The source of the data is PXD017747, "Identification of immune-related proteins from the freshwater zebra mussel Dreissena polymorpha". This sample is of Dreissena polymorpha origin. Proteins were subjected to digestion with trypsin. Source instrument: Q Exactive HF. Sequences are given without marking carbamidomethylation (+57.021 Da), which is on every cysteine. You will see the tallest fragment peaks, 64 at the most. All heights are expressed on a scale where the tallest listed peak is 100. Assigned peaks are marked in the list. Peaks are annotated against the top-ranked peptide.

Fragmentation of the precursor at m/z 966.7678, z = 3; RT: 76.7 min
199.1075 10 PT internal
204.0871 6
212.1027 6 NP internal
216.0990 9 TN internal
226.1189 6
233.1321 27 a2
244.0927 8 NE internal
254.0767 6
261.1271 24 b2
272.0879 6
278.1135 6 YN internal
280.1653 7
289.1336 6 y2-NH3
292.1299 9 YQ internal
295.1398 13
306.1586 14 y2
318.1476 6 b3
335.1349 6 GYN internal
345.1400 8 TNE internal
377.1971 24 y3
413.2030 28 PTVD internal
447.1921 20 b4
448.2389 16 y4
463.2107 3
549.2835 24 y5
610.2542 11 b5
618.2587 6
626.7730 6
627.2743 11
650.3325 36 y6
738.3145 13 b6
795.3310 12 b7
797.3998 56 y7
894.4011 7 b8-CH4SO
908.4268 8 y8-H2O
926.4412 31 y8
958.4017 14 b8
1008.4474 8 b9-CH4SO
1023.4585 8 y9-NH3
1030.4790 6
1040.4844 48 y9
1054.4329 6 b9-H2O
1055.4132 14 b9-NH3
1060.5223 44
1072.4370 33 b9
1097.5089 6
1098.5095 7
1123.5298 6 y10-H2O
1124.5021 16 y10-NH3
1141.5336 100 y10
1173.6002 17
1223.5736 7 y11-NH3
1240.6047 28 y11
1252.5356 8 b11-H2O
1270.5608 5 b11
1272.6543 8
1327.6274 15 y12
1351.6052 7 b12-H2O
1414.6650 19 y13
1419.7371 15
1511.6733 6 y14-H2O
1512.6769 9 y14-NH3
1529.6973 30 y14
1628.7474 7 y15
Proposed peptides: {"M(+15.99)LGEYQGYNPTVDSSVTNEFTTAAMR": "99%"}
Molecular formula: C123H188N32O45S2
Theoretical neutral mass: 2897.2848 Da
Share of listed intensity explained: 83%
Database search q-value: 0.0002
Measured neutral mass: 2897.282 Da
Stretches of unproven order: M1-L2, P10-T11, M25-R26